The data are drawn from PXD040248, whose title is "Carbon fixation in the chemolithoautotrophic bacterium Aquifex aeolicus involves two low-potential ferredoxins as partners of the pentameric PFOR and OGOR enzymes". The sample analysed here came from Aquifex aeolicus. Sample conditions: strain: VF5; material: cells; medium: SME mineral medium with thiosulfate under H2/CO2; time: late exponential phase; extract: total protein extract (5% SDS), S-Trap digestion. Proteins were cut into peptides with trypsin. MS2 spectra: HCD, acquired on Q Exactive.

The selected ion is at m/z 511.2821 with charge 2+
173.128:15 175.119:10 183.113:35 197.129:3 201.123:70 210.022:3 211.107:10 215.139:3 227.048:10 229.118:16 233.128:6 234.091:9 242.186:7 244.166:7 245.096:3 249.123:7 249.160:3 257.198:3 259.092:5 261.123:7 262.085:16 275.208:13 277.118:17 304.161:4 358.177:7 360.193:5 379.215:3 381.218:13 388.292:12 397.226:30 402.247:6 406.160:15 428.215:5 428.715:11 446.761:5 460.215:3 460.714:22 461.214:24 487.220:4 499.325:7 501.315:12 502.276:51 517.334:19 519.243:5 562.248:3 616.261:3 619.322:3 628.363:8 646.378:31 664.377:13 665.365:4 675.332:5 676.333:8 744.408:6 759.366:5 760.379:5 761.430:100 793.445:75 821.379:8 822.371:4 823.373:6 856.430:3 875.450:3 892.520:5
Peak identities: [(275.208, "y2 +KK"), (388.292, "y3 +L"), (517.334, "y4 +E"), (646.378, "y5 +E"), (793.445, "y6 +F"), (397.226, "y6^2"), (892.520, "y7 +V"), (446.761, "y7^2"), (229.118, "b2 +EV"), (875.450, "b7"), (257.198, "y2-H2O"), (499.325, "y4-H2O"), (628.363, "y5-H2O"), (211.107, "b2-H2O"), (358.177, "b3-H2O"), (487.220, "b4-H2O"), (616.261, "b5-H2O"), (201.123, "a2"), (502.276, "parent-H2O^2"), (242.186, "int. LK"), (249.123, "int. FE-CO"), (259.092, "int. EE"), (277.118, "int. FE"), (406.160, "int. FEE"), (519.243, "int. FEEL")]
Match: EVFEELKK [high, 99%]
Modified residues: none; Calculated monoisotopic mass: 1020.5492 Da; Matched intensity: 51%; Bonds covered: 7 of 7; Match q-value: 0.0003; Neutral mass: 1020.550 Da